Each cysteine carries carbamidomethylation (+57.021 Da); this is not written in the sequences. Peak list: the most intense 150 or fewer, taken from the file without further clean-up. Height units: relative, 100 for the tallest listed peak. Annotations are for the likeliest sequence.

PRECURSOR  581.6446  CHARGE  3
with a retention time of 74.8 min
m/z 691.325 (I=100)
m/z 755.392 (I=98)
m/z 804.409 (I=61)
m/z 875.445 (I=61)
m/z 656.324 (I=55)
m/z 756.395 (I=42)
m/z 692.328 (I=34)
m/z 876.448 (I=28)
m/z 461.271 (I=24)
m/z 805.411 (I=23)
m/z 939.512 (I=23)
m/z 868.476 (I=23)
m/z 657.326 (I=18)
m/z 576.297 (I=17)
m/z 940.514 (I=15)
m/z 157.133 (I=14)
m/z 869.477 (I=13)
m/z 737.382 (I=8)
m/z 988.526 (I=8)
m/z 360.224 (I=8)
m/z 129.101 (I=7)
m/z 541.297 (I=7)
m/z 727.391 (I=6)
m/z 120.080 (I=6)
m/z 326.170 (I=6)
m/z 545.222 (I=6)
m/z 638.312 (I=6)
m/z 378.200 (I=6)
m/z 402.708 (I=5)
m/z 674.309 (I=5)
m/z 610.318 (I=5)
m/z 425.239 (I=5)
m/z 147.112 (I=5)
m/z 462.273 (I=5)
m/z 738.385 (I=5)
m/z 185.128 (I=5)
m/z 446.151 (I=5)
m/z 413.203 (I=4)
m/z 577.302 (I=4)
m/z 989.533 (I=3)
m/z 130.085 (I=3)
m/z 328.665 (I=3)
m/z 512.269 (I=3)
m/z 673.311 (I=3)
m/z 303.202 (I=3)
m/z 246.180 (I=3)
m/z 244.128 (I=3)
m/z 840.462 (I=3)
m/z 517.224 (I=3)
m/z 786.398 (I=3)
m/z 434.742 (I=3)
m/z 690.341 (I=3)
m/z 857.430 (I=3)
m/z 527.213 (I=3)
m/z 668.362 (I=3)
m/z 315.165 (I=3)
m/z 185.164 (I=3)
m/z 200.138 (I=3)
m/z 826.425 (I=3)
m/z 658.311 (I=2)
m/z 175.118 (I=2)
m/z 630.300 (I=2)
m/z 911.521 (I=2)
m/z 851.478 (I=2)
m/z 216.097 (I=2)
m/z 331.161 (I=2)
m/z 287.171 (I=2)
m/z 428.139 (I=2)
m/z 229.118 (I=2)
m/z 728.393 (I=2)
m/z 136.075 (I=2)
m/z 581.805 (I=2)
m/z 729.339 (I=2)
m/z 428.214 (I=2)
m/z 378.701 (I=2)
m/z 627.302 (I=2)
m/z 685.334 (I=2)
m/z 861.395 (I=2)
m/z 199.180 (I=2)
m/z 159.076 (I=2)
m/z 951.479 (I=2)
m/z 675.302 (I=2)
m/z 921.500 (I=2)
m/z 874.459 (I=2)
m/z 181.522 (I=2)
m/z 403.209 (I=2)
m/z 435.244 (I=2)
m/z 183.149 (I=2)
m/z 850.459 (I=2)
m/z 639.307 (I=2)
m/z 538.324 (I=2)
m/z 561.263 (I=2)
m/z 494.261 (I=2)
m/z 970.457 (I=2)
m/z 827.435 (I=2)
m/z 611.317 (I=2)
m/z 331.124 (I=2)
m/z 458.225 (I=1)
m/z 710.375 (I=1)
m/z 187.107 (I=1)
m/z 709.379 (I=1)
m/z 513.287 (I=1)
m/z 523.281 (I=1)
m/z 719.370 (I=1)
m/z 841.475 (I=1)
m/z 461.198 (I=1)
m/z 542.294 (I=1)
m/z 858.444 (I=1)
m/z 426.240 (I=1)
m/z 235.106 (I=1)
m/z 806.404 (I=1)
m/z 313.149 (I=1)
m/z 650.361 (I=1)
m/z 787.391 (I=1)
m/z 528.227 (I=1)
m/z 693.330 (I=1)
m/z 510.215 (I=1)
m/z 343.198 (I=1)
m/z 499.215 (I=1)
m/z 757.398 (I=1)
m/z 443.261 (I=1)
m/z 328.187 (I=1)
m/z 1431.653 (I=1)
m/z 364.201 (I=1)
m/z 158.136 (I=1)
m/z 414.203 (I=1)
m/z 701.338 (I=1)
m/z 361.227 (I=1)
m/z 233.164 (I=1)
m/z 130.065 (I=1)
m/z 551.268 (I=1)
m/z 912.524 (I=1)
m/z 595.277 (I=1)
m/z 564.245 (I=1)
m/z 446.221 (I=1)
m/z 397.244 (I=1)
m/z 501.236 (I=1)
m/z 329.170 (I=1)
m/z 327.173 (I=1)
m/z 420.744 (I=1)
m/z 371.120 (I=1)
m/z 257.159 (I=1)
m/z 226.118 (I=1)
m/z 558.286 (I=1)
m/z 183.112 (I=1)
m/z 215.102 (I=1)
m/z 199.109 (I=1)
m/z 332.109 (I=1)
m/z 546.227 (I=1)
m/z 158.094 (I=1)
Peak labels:
- 147.112: y1 +K
- 246.180: y2 +V
- 303.202: y3 +G
- 360.224: y4 +G
- 461.271: y5 +T
- 576.297: y6 +D
- 691.325: y7 +N[Deamidated]
- 804.409: y8 +I
- 402.708: y8++
- 875.445: y9 +A
- 988.526: y10 +I
- 244.128: b2 +KD
- 331.161: b3 +S
- 428.214: b4 +P
- 541.297: b5 +L
- 656.324: b6 +D
- 328.665: b6++
- 755.392: b7 +V
- 378.200: b7++
- 868.476: b8 +I
- 434.742: b8++
- 939.512: b9 +A
- 129.101: y1-H2O
- 130.085: y1-NH3
- 343.198: y4-NH3
- 443.261: y5-H2O
- 558.286: y6-H2O
- 673.311: y7-H2O
- 786.398: y8-H2O
- 857.430: y9-H2O
- 226.118: b2-H2O
- 313.149: b3-H2O
- 638.312: b6-H2O
- 737.382: b7-H2O
- 850.459: b8-H2O
- 921.500: b9-H2O
- 911.521: a9
- 157.133: int IA-CO
- 159.076: int TG
- 185.128: int IA
- 187.107: int DV-CO
- 215.102: int DV
- 216.097: int TGG
- 229.118: int LD
- 315.165: int TGGV
- 326.170: int PLD
- 328.187: int LDV
- 331.124: int DTGG
- 332.109: int N[Deamidated]DT
- 413.203: int DSPL
- 425.239: int PLDV
- 538.324: int PLDVI
- 158.136: int IA-CO iso1
- 327.173: int PLD iso1
- 329.170: b6++ iso1
- 361.227: y4 iso1
- 378.701: b7++ iso1
- 403.209: y8++ iso1
- 414.203: int DSPL iso1
- 426.240: int PLDV iso1
- 435.244: b8++ iso1
- 462.273: y5 iso1
- 577.302: y6 iso1
- 657.326: b6 iso1
- 692.328: y7 iso1
- 693.330: y7 iso2
- 738.385: b7-H2O iso1
- 756.395: b7 iso1
- 757.398: b7 iso2
- 805.411: y8 iso1
- 869.477: b8 iso1
- 876.448: y9 iso1
- 912.524: a9 iso1
- 940.514: b9 iso1
- 989.533: y10 iso1
Proposed sequence: KDSPLDVIAIN[Deamidated]DTGGVK [99%]
Mods: deamidation on N11; Theoretical neutral mass: 1741.9098 Da; Explained intensity: 85%; Bond coverage: 15 of 16; Observed mass: 1741.912 Da

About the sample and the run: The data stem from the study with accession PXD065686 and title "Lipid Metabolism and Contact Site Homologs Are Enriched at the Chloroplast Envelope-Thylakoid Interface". The biological source of the sample is Lathyrus oleraceus. Recorded for this sample: material: chloroplast membrane fraction; extract: sucrose gradient membrane fraction, in-gel tryptic digest. Proteins were subjected to digestion with trypsin. The experiment used Orbitrap Eclipse as its mass spectrometer.